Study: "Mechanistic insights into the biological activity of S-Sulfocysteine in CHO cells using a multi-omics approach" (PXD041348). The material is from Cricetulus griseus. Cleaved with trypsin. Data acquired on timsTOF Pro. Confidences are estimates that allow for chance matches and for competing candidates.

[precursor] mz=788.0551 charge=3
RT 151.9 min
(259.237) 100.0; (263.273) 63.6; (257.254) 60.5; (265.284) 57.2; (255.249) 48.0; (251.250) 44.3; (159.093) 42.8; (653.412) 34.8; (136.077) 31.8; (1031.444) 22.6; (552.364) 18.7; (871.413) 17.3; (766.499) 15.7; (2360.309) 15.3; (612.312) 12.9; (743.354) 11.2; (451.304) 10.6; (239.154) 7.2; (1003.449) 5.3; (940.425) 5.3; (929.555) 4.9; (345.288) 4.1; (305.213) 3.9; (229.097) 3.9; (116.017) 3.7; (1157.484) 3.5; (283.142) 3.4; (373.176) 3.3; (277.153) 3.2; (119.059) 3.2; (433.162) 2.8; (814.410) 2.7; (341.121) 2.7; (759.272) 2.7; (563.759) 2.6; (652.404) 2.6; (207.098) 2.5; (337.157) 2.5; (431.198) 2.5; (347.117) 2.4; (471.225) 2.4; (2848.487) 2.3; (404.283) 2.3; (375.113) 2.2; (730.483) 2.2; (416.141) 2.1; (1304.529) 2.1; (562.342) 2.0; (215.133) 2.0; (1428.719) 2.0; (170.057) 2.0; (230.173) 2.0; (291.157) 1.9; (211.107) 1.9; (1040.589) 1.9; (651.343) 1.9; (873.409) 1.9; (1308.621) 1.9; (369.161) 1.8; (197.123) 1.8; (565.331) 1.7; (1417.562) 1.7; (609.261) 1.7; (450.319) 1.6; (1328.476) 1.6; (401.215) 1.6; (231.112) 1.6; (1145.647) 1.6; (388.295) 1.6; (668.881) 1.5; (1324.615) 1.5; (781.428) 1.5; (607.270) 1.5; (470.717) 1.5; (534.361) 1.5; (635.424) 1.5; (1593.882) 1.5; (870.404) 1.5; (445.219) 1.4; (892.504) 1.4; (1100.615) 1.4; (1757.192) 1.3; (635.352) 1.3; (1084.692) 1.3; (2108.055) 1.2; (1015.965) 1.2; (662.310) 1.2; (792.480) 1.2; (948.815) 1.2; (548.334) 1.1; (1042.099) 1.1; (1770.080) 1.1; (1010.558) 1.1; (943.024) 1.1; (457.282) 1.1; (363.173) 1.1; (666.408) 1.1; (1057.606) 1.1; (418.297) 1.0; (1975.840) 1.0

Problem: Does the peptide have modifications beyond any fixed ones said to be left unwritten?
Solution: The answer is yes: a TMTpro tag on the N-terminus, carbamidomethylation on C2, carbamidomethylation on C5 and a TMTpro tag on K13.

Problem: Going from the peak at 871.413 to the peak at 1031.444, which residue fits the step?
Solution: The match is cysteine (C) with carbamidomethylation: gap 160.031, residue mass 160.031.

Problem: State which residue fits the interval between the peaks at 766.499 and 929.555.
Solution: Gap 163.056: tyrosine (Y), residue mass 163.063.

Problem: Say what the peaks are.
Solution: {"imm W": 159.09, "y3": 653.41, "imm Y": 136.08, "b5": 1031.44, "y2": 552.36, "b4": 871.41, "y4": 766.50, "b2": 612.31, "b3": 743.35, "a5": 1003.45, "y5": 929.56, "tag ion": 305.21, "b7": 1304.53, "y6-H2O": 1040.59, "y7": 1145.65, "y2-H2O": 534.36}

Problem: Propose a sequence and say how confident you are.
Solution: [+304.2071]-FC[+57.0215]MQC[+57.0215]WSEYLTTK[+304.2071]
How sure: 0.99

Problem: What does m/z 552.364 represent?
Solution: m/z 552.364, ion y2, the last 2 residues (TK), charge 1+.

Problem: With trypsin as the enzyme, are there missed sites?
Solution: No missed sites.

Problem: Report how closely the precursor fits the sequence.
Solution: Theory gives m/z 788.0557; the error is then -0.8 ppm.

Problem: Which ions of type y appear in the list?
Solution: y2, y3, y4, y5 and y7.